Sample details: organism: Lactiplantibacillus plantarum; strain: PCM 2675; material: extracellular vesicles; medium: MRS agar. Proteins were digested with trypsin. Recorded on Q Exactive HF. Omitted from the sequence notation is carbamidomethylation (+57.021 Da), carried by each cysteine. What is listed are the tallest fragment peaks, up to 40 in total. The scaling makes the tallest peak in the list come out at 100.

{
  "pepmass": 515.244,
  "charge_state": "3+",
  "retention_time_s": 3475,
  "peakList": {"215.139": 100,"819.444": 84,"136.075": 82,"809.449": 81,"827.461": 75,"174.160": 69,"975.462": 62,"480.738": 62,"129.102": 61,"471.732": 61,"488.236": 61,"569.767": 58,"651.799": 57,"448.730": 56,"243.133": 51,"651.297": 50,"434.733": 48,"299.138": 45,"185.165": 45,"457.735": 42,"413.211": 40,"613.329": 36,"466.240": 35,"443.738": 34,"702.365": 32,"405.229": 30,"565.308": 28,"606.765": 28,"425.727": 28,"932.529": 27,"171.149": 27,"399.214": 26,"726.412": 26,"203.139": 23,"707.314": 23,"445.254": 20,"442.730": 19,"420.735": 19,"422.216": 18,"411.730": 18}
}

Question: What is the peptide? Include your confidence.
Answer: LEYYGTDHVQYR
Confidence: secure

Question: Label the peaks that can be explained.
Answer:
m/z 466.240: y(3)
m/z 565.308: y(4)
m/z 702.365: y(5)
m/z 975.462: y(8)
m/z 488.236: y(8)++
m/z 569.767: y(9)++
m/z 651.297: y(10)++
m/z 243.133: b(2)
m/z 215.139: a(2)
m/z 136.075: Y immonium
m/z 651.799: y(10)++ isotope

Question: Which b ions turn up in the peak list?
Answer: b2.

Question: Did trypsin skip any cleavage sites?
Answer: None present.

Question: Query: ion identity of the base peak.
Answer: m/z 215.139 corresponds to a(2), i.e. the first 2 residues (LE), charge 1+, minus CO.